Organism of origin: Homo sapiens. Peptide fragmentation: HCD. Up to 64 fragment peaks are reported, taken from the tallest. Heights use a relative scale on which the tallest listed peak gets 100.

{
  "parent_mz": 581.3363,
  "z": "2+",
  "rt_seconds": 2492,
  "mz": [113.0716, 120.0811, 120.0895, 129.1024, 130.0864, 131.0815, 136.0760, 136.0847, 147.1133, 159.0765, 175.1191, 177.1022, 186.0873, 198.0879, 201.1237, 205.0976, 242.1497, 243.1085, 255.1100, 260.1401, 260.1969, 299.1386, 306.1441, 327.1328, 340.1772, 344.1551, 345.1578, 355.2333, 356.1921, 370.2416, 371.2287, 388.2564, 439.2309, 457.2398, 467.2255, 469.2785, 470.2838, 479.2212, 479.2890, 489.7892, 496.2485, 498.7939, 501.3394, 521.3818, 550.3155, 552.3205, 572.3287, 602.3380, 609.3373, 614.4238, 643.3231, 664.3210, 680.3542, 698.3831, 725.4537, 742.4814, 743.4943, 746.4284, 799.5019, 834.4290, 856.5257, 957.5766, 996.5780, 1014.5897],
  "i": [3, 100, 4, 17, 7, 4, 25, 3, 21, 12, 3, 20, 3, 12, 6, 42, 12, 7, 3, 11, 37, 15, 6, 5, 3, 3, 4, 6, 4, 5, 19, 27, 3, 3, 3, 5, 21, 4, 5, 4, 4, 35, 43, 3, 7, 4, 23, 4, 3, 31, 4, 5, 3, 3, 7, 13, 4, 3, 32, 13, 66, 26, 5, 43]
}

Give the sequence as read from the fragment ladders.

The 2+ precursor ion, m/z 581.3363, has neutral mass 1160.658 Da.

y series, reading in from the C-terminus, initial value water plus a proton (19.018):
y1 147.1133: +128.0955 = K
y2 260.1969: +113.0836 = L/I
y3 388.2564: +128.0595 = Q
y4 501.3394: +113.0830 = L/I
y5 614.4238: +113.0844 = L/I
y6 742.4814: +128.0576 = Q
y7 799.5019: +57.0205 = G
y8 856.5257: +57.0238 = G
y9 957.5766: +101.0509 = T
y10 1014.5897: +57.0131 = G
Step from the final y ion to the whole peptide (MH+): 147.08 = F

b ladder, read from the N-terminal end, beginning with a proton (1.007):
b2 205.0976: +204.0903 = a gap, perhaps F + G
b3 306.1441: +101.0465 = T

The spectrum is assigned to FGTGGQLLQLK, calculated mass 1160.655 Da. The mass differences alone cannot distinguish L from I.

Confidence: almost certain
Matched peaks:
- 147.1133: y1
- 260.1969: y2
- 388.2564: y3
- 501.3394: y4
- 614.4238: y5
- 742.4814: y6
- 799.5019: y7
- 856.5257: y8
- 957.5766: y9
- 479.2890: y9^2
- 1014.5897: y10
- 205.0976: b2
- 306.1441: b3
- 129.1024: y1-H2O
- 130.0864: y1-NH3
- 371.2287: y3-NH3
- 725.4537: y6-NH3
- 470.2838: y9-H2O^2
- 996.5780: y10-H2O
- 498.7939: y10-H2O^2
- 345.1578: b4-H2O
- 643.3231: b7-H2O
- 177.1022: a2
- 572.3287: precursor-H2O^2
- 131.0815: internal-GT-CO
- 159.0765: internal-GT
- 186.0873: internal-GQ
- 242.1497: internal-QL
- 243.1085: internal-GGQ
- 344.1551: internal-TGGQ
- 355.2333: internal-QLL
- 356.1921: internal-GGQL
- 120.0811: Imm-F